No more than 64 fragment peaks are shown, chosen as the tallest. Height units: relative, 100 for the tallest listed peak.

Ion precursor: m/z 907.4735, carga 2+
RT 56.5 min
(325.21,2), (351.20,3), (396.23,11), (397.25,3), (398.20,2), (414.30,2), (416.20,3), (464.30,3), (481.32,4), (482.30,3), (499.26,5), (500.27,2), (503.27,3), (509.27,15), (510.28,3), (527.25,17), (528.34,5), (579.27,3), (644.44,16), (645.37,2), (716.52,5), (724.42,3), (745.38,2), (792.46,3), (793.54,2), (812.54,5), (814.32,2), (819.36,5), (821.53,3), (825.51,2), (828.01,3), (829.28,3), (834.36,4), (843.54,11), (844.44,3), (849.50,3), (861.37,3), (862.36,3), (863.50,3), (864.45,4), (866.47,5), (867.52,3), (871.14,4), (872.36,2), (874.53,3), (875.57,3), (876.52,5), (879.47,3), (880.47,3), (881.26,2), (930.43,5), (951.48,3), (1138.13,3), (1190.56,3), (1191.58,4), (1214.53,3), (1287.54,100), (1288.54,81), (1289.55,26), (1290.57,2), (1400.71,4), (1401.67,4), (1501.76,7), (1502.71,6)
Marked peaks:
- 416.20: y4
- 503.27: y5 +S
- 829.28: y7 +YY
- 930.43: y8 +T
- 1190.56: y10 +PY
- 1287.54: y11 +P
- 644.44: y11(2+)
- 1400.71: y12 +L
- 1501.76: y13 +T
- 414.30: b5
- 527.25: b6 +L
- 396.23: b5-H2O
- 509.27: b6-H2O
- 866.47: b9-H2O
- 499.26: a6
- 397.25: b5-H2O+i
- 528.34: b6+i
- 867.52: b9-H2O+i
- 1288.54: y11+i
- 1401.67: y12+i
- 1502.71: y13+i
Assignment: AAGITLPPYTYYSPATK
Posterior probability: 99%
Formula: C86H128N18O25 | Monoisotopic mass: 1812.9298 Da | Mass error: +1.5 ppm | Backbone bonds with an ion: 8 of 16 | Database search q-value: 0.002 | Protein match: aspartate transaminase (TCDM_00869, V5BVY2) | Organism: Trypanosoma cruzi | Neutral mass: 1812.932 Da

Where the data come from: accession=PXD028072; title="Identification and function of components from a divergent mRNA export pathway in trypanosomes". The sample derives from Trypanosoma cruzi Dm28c. Recorded for this sample: strain: Dm28c; genotype: wild type. The proteins had been digested by trypsin. Instrument used: LTQ Orbitrap XL ETD. Fragment tolerance: 0.5 m/z.